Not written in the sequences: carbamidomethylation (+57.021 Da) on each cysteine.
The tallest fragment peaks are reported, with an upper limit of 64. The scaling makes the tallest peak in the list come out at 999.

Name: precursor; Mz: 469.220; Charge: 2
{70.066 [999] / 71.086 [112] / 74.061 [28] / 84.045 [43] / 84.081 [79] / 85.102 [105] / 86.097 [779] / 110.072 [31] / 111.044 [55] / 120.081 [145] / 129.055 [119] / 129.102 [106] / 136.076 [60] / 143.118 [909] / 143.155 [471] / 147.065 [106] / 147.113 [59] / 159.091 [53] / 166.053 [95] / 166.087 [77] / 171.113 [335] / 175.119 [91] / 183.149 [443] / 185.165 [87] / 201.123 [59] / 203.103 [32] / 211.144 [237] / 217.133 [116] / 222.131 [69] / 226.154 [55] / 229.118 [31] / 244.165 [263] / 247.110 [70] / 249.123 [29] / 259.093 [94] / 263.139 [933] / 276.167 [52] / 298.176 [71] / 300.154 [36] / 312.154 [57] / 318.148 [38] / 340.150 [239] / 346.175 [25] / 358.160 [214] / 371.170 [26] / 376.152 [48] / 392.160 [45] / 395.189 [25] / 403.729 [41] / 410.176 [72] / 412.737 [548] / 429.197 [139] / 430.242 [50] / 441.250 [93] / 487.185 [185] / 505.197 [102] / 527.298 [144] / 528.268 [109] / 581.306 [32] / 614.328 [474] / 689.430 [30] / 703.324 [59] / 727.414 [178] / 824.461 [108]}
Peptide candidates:
#1 AVEEVM[Oxidation]PF (very high)
Mods: oxidation on M6 | Share of listed intensity explained: 42% | Cleavages seen: 6 of 7 | Source protein: eIF-2-alpha kinase activator GCN1 (SMACR_07644, A0A8S8ZWV6) | Residues: 2030-2037 | Termini: one end was not made by the enzyme
Explained peaks: 70.066 is imm. P; 263.139 is y2; 143.118 is a2; 171.113 is b2; 340.150 is VEE-H2O internal; 358.160 is VEE internal; 120.081 is imm. F; 429.197 is b4; 528.268 is b5; 505.197 is EEVM[Oxidation] internal; 166.087 is y1; 410.176 is y3; 376.152 is EVM[Oxidation] internal; 84.045 is imm. E-H2O; 300.154 is b3; 346.175 is y3-CH4SO

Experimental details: The sample derives from Sordaria macrospora. Sample conditions: strain: R19027 (wild type); genotype: wild type; genome: PRJNA391581; material: mycelium; time: 7 days; medium: BMM liquid medium; method: trypsin digestion, pH 8. Enzymatic digestion was performed using trypsin.